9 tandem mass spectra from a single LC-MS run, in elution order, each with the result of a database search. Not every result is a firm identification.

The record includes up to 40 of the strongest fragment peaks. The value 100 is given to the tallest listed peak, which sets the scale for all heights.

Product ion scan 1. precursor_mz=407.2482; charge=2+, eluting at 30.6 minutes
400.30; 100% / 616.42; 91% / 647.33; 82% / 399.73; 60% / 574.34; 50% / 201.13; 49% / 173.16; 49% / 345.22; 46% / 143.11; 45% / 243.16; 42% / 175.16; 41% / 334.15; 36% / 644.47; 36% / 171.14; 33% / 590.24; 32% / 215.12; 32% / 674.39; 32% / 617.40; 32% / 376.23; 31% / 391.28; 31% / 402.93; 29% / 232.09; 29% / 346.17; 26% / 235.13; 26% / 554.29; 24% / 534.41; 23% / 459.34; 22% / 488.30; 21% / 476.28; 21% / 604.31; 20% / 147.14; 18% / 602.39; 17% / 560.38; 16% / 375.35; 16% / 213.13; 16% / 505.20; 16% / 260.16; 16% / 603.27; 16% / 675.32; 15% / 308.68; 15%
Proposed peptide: unknown

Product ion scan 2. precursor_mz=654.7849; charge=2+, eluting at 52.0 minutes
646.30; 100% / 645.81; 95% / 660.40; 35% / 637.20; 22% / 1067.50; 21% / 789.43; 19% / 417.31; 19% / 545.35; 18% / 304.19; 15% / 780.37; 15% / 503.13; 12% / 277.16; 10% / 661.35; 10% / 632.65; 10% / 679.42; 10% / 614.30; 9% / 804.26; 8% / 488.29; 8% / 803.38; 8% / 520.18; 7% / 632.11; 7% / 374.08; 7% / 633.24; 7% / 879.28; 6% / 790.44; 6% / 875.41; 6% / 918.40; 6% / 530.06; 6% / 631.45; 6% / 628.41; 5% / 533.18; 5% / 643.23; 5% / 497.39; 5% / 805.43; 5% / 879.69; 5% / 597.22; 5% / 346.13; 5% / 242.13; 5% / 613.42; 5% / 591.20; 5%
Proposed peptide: no peptide assigned

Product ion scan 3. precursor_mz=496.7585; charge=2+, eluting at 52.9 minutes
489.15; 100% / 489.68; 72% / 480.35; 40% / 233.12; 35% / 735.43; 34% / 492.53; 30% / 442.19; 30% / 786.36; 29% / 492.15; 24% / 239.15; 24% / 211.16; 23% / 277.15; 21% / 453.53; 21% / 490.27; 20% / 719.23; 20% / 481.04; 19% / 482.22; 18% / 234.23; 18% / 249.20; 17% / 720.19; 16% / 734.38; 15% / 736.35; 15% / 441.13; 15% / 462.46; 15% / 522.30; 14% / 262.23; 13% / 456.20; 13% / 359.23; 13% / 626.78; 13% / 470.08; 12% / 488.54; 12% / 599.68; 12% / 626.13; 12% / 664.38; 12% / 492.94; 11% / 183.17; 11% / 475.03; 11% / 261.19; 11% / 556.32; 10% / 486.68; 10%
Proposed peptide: no peptide assigned

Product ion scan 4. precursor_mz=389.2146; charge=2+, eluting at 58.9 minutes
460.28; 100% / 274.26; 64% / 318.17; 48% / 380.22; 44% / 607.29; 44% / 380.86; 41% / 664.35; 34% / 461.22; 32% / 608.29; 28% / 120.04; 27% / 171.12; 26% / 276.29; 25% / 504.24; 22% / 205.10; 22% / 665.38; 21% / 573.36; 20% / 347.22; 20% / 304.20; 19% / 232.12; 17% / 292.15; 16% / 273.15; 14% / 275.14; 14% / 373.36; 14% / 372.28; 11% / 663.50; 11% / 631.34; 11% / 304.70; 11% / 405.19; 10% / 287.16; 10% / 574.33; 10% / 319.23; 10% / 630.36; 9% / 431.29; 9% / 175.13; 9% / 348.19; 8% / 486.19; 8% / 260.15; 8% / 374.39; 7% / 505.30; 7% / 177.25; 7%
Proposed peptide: FGIIDGR, probability 95%
Modified residues: none
Mass error: -4.4 ppm
Intensity explained: 41%
Protein's organism: Prymnesium parvum
Annotated peaks:
175.13 y1+ +R
232.12 y2+ +G
347.22 y3+ +D
460.28 y4+ +I
573.36 y5+ +I
287.16 y5++
630.36 y6+ +G
205.10 b2+ +FG
318.17 b3+ +I
431.29 b4+ +I
177.25 a2+
380.22 precursor-H2O++
461.22 y4+ isotope
574.33 y5+ isotope

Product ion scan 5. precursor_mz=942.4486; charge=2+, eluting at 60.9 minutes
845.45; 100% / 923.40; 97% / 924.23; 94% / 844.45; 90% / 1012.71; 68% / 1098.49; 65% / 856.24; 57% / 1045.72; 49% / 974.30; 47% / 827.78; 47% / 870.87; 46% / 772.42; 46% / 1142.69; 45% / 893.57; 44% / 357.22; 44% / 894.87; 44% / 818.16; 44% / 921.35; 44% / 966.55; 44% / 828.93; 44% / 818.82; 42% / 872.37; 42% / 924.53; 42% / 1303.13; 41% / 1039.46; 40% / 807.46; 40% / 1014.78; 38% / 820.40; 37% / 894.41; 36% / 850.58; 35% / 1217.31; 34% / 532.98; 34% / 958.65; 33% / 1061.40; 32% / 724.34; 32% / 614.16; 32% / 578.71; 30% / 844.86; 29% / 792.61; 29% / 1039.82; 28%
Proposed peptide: VPEPEGDDSLPTGAAATTR, probability 90%
Modified residues: none
Mass error: -4.4 ppm
Intensity explained: 18%
Protein's organism: Prymnesium parvum
Annotated peaks:
845.45 y9+
958.65 y10+ +L
1045.72 y11+ +S
844.45 y17++
724.34 b7+
1039.46 b10+ +DSL

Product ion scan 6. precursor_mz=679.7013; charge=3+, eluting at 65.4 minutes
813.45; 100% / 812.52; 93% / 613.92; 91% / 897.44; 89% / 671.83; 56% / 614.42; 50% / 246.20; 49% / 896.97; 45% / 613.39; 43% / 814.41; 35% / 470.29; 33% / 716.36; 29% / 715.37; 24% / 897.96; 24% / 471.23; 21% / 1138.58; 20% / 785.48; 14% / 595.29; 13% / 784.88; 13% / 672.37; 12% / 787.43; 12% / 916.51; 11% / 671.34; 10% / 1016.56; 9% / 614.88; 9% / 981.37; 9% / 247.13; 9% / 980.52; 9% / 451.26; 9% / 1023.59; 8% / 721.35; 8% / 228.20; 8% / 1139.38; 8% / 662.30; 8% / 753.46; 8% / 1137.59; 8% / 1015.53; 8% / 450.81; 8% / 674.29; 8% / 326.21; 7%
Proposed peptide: no confident match

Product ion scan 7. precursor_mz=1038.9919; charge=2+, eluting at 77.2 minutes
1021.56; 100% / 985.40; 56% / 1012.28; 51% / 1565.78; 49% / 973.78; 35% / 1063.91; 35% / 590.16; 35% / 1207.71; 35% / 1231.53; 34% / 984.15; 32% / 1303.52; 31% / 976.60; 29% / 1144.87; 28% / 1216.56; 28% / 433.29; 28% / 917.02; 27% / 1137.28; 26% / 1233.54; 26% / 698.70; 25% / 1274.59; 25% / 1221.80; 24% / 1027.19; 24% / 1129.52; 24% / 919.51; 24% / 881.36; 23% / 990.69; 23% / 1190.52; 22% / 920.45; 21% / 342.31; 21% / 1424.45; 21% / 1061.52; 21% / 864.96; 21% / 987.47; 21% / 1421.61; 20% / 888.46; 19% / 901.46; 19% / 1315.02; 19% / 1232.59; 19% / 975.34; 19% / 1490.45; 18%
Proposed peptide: VVQANAASEAC[Carbamidomethyl]DSAISQIDK, probability 65%
Annotated peaks:
590.16 y5+
976.60 y9+
1207.71 y11+ +AC[Carbamidomethyl]
1565.78 y15+
1216.56 b12+
1303.52 b13+ +S
1190.52 y11-NH3+

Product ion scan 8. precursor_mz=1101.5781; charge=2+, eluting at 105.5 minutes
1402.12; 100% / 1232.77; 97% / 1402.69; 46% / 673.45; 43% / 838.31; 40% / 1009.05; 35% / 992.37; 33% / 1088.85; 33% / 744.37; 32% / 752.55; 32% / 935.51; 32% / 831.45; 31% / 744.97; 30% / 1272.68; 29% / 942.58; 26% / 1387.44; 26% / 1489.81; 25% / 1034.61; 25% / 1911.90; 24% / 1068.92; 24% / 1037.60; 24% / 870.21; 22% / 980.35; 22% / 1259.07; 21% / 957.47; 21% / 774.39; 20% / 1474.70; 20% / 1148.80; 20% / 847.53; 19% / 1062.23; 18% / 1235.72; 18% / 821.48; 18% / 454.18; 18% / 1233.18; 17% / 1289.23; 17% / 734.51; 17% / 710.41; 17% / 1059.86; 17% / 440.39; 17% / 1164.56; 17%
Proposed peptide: unassigned

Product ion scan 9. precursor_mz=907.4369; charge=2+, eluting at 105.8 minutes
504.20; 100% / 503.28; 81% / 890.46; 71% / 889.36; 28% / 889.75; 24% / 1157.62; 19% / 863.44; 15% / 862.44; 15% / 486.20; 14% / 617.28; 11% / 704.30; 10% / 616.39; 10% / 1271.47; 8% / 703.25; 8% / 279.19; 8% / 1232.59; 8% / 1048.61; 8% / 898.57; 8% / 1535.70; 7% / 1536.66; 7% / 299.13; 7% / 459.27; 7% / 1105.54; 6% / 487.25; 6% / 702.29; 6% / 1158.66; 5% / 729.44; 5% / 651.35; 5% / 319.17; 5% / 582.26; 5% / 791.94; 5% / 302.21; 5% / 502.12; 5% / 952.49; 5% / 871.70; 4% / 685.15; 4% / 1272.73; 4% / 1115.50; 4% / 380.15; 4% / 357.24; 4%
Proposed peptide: ISYEDTPLEAITTTPY, probability 70%
Annotated peaks:
279.19 y2+ +PY
380.15 y3+ +T
582.26 y5+ +TT
1105.54 y10+
1048.61 b9+
1232.59 b11+ +AI
1535.70 b14+ +TTT
898.57 precursor-H2O++
1536.66 b14+ isotope

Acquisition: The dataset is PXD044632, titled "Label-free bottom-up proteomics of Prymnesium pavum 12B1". Sample from Prymnesium parvum. Sample conditions: strain: 12B1; material: lyophilized cell pellet; extract: tryptic peptides (urea/SDS lysate). Proteins were digested with trypsin. The instrument in this experiment was Orbitrap Fusion; ions were fragmented by CID. Fragment masses are of low resolution, good to about 0.5 m/z.